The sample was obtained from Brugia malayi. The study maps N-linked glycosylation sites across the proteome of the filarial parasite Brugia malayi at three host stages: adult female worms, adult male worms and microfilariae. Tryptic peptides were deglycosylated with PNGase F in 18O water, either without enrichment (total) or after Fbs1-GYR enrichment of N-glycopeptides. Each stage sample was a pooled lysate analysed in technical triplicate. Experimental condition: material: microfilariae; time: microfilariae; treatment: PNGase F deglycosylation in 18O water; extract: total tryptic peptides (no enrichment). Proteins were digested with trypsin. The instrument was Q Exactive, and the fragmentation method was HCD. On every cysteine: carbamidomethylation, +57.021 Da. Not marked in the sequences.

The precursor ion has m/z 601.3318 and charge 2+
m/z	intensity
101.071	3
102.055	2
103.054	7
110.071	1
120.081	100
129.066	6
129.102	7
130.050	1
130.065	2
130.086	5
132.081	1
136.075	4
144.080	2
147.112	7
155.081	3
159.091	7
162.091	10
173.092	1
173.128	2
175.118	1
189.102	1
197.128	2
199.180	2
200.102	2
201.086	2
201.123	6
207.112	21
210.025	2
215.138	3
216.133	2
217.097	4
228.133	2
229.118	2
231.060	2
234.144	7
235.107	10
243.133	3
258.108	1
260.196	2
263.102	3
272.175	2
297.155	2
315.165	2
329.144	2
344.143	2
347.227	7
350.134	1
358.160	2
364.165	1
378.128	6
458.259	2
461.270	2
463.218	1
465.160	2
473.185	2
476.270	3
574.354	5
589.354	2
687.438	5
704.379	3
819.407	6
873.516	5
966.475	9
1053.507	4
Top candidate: AGAEWILNSIK (prob. 99%)
Modifications: none; Mass error: -1.0 ppm; Intensity explained: 20%
Assignments:
a2+	101.071
E immonium	102.055
b2+	129.066
y1-H2O+	129.102
y1-NH3+	130.086
y1+	147.112
W immonium	159.091
b3+	200.102
y2+	260.196
b4+	329.144
y3+	347.227
y4+	461.270
y5+	574.354
y6+	687.438
y7+	873.516
Another precursor seems to contribute: FSFDDIELSK/2 at m/z 600.79, with y2+ 234.144, b2+ 235.107, y4+ 476.270, y5+ 589.354, y6+ 704.379, y7+ 819.407, y8+ 966.475, y9+ 1053.507